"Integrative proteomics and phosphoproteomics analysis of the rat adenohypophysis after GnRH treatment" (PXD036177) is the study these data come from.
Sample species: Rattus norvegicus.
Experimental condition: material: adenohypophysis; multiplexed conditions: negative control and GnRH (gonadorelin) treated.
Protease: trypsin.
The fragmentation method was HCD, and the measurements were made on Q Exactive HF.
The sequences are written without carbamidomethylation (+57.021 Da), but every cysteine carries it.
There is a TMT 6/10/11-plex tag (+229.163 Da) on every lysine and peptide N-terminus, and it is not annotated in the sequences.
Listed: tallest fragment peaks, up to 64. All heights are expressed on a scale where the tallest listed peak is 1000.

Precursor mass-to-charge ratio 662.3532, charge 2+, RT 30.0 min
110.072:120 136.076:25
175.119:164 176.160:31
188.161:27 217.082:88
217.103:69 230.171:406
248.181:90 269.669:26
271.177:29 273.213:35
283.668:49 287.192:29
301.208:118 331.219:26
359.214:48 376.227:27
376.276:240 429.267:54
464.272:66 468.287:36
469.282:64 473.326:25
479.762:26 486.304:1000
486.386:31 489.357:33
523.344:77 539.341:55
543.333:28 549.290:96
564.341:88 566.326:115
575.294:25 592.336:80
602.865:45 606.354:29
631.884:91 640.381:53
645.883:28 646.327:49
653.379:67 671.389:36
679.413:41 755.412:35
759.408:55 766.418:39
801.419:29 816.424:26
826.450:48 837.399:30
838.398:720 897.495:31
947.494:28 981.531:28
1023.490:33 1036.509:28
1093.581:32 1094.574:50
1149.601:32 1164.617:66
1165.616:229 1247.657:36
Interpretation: AYQMDPTLR - 0.99
PTMs: only the fixed ones | Molecular formula: C55[13C]4H95N14[15N]O17S | Monoisotopic mass: 1322.6856 Da | Bond coverage: 6 of 8 | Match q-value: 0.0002 | Measured neutral mass: 1322.692 Da | Order not fixed by the main ion series: M4-D5, P6-T7
Identified fragments:
| m/z | ion |
|---|---|
| 175.119 | y1 |
| 486.304 | y4 |
| 1023.490 | y8 |
| 301.208 | b1 |
| 464.272 | b2 |
| 592.336 | b3 |
| 838.398 | b5 |
| 1036.509 | b7 |
| 271.177 | y2-NH3 |
| 469.282 | y4-NH3 |
| 273.213 | a1 |
| 564.341 | a3 |
| 136.076 | imm(Y) |
| 230.171 | intact tag |